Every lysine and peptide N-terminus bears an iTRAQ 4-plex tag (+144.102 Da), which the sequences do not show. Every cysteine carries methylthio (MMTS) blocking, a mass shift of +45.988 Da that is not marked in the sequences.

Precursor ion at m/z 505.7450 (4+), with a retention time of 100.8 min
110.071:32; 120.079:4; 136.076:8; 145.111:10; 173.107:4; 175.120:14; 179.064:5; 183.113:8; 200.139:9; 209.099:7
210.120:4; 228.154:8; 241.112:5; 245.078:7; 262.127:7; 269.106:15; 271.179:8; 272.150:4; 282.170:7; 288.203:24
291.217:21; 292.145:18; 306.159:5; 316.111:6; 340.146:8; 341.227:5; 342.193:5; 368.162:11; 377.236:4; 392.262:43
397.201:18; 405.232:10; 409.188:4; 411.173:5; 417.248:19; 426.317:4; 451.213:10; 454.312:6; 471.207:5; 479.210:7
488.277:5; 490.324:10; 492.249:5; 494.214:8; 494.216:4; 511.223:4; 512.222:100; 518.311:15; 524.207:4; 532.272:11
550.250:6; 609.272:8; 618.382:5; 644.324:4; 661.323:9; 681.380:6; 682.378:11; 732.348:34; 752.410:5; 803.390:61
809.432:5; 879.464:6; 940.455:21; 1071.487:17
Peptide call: HDDPLQVMHAAEDELR (almost certain, 99%)
Modified residues: only the fixed ones
Backbone bonds with an ion: 13 of 15
Order taken from the database: L5-V7
Peaks accounted for:
* 175.120 = y1
* 288.203 = y2
* 417.248 = y3
* 532.272 = y4
* 661.323 = y5
* 732.348 = y6
* 803.390 = y7
* 940.455 = y8
* 1071.487 = y9
* 282.170 = b1
* 397.201 = b2
* 512.222 = b3
* 609.272 = b4
* 271.179 = y2-NH3
* 494.214 = b3-H2O
* 241.112 = internal-MH-CO
* 245.078 = internal-ED
* 269.106 = internal-MH
* 340.146 = internal-MHA
* 110.071 = imm(H)
* 145.111 = whole tag

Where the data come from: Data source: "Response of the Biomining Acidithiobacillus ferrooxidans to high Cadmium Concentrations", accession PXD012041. Taxonomy: Acidithiobacillus ferrooxidans ATCC 53993. Sample details: strain: ATCC 53993; material: cells; itraq mix: control (114), adapted to 100 mM CdSO4 (115), 60 min shock in 75 mM CdSO4 (116). Enzyme: trypsin. What were the spectra measured on? TripleTOF 5600.